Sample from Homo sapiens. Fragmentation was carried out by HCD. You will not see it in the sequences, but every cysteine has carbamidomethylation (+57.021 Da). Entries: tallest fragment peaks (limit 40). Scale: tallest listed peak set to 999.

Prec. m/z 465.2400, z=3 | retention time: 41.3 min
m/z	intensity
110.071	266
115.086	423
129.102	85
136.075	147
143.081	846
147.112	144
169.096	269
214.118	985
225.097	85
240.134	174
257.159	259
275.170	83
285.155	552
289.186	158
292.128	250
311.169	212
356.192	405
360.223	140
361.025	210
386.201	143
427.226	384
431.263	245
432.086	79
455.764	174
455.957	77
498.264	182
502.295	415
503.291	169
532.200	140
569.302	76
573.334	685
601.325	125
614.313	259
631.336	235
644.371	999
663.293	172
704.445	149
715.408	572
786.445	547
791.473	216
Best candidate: NHADVAAAAAAAAAAK - fairly high
PTMs: none
Formula: C58H96N20O20
Theoretical neutral mass: 1392.7110 Da
Precursor error: -9.2 ppm
Intensity explained: 55%
Cleavages seen: 10 of 15
Protein's organism: Homo sapiens
Marked peaks:
Imm-H	110.071
y1-H2O	129.102
y1	147.112
internal AAA	214.118
internal AAAA	285.155
y3	289.186
y4	360.223
y15+++	427.226
y5	431.263
y6	502.295
y7	573.334
y15-H2O++	631.336
y8	644.371
y9	715.408
y10	786.445